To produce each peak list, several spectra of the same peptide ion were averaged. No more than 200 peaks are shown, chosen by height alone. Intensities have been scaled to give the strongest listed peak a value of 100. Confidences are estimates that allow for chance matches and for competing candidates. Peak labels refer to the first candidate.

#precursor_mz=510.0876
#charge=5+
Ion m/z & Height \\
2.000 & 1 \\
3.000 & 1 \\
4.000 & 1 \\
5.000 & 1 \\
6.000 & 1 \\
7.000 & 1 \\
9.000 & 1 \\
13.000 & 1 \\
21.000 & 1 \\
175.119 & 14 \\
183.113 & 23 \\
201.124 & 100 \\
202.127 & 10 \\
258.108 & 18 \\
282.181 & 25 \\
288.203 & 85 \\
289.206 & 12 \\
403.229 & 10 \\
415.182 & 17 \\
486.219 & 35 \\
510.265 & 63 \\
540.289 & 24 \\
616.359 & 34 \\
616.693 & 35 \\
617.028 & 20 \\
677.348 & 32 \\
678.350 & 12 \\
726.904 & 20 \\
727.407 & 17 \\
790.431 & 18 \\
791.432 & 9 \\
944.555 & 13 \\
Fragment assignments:
y1 +R: 175.119
y2 +L: 288.203
y3 +D: 403.229
y4 +H: 540.289
y5 +H: 677.348
y6 +L: 790.431
y12^2+: 726.904
b4: 415.182
b5 +A: 486.219
a2: 201.124
internal-ADA: 258.108
internal-PAL: 282.181
a2 M+1: 202.127
y2 M+1: 289.206
y5 M+1: 678.350
y12^2+ M+1: 727.407
y6 M+1: 791.432
Top candidate: DIADAITPALLHEVIAILHHDLR
Match confidence: 90%
Calculated mass: 2545.4017 Da | Intensity explained: 71% | Source protein: 4-hydroxythreonine-4-phosphate dehydrogenase (pdxA, P19624) | Location: 171-193 | Residues whose order the peaks leave open: D1-D4, I6-L11, H12-I17

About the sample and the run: The biological material was derived from Escherichia coli. The data were collected using HCD fragmentation.